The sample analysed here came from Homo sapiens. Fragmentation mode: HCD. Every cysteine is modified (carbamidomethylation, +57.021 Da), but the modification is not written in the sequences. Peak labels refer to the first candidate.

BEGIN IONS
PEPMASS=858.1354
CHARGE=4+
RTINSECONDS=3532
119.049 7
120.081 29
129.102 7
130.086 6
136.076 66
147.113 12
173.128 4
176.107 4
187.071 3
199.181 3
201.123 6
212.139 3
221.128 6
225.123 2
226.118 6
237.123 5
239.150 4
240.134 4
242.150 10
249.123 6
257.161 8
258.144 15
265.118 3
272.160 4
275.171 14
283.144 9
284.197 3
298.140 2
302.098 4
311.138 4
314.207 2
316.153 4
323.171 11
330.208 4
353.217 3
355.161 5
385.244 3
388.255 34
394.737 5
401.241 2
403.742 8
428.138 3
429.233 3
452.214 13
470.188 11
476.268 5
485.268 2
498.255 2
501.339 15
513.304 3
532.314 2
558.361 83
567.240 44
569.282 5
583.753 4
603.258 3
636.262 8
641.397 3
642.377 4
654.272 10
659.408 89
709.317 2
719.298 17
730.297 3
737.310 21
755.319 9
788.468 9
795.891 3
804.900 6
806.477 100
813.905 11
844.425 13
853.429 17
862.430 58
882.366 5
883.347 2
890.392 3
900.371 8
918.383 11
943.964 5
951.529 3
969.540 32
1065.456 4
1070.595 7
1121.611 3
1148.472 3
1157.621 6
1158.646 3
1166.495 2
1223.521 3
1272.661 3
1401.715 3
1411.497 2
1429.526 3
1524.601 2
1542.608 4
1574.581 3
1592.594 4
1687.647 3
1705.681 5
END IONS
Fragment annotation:
mz,ion
147.113,y1 +K
275.171,y2 +Q
388.255,y3 +L
501.339,y4 +I
558.361,y5 +G
659.408,y6 +T
330.208,y6^2
806.477,y7 +F
403.742,y7^2
969.540,y8 +Y
1070.595,y9 +T
1157.621,y10 +S
813.905,y14^2
862.430,y15^2 +P
943.964,y16^2 +Y
187.071,b2 +GE
129.102,y1-18
130.086,y1-17
257.161,y2-18
258.144,y2-17
641.397,y6-18
642.377,y6-17
788.468,y7-18
394.737,y7-18^2
951.529,y8-18
476.268,y8-18^2
804.900,y14-18^2
853.429,y15-18^2
173.128,int(SL-28)
201.123,int(SL)
221.128,int(FT-28)
226.118,int(PQ)
237.123,int(YT-28)
242.150,int(LQ)
249.123,int(FT)
265.118,int(YT)
272.160,int(TGI)
283.144,int(YF-28)
284.197,int(GIL)
311.138,int(YF)
314.207,int(SLI)
323.171,int(PPQ)
355.161,int(PQE)
385.244,int(TGIL)
401.241,int(SLIS)
429.233,int(LISD)
452.214,int(PPQE)
470.188,int(PQED)
567.240,int(PPQED)
654.272,int(PPQEDS)
120.081,Imm-F
136.076,Imm-Y
Candidate peptides:
* GEGSCYTSLISDICYPPQEDSTYFTGILQK 90%
PTMs: only the fixed ones
Formula: C150H225N35O53S2
Calculated monoisotopic mass: 3428.5428 Da
Error: -8.8 ppm
Intensity explained: 79%
Organism: Homo sapiens
Measured neutral mass: 3428.512 Da
Order not shown by the fragments: G1-E2, G3-C14, P17-D20